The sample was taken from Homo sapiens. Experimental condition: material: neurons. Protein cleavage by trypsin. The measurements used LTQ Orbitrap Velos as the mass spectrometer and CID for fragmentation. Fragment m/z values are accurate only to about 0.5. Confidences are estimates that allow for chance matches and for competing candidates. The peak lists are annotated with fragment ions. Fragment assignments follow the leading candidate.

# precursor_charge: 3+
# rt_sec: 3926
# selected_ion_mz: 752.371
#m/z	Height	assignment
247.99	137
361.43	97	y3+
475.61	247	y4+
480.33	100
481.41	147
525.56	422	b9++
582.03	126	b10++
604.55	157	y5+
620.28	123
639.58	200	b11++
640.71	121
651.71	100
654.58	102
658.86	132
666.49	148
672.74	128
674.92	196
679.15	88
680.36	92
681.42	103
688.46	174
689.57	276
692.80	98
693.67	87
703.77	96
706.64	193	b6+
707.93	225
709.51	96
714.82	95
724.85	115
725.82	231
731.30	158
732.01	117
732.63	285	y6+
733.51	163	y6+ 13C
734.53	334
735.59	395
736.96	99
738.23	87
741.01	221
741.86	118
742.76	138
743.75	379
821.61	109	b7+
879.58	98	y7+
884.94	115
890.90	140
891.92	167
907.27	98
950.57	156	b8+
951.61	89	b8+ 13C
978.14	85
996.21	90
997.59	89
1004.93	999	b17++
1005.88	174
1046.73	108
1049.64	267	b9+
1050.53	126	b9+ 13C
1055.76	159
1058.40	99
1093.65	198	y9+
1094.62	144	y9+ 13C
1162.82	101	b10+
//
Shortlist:
- HVQNQVDEVIDVM(ox)QENITK - 0.99
PTMs: oxidation on M13
Formula: C94H155N27O35S
Monoisotopic mass: 2254.0900 Da
Matched intensity: 39%
Cleavages seen: 12 of 18
Protein: Vesicle-associated membrane protein 4 (VAMP4, O75379)
Organism: Homo sapiens
Stretches of unproven order: H1-V6, T18-K19